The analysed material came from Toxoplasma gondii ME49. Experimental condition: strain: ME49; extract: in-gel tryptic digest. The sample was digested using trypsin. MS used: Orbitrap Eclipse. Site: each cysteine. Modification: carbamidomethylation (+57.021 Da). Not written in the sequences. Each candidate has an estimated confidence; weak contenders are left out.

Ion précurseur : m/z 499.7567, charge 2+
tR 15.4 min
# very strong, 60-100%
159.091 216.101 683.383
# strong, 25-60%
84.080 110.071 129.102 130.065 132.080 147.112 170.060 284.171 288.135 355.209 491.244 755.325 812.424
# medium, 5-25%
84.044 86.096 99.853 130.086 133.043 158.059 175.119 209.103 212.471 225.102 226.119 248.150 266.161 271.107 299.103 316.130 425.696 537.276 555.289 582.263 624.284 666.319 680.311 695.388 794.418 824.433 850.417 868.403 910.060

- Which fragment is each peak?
  immonium E-H2O 84.044
immonium K-NH3 84.080
immonium L/I 86.096
immonium H 110.071
y1-H2O 129.102
y1-NH3 130.086
y1 147.112
immonium W 159.091
internal AH 209.103
y2-H2O 266.161
y2 284.171
a2 288.135
b2 316.130
y3 355.209
prec-NH3(2+) 491.244
y6 683.383
y7-H2O 794.418
y7 812.424

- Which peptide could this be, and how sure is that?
  WESQIAHK
Reliability: 99%
Other possibilities: none close

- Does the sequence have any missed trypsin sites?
  No.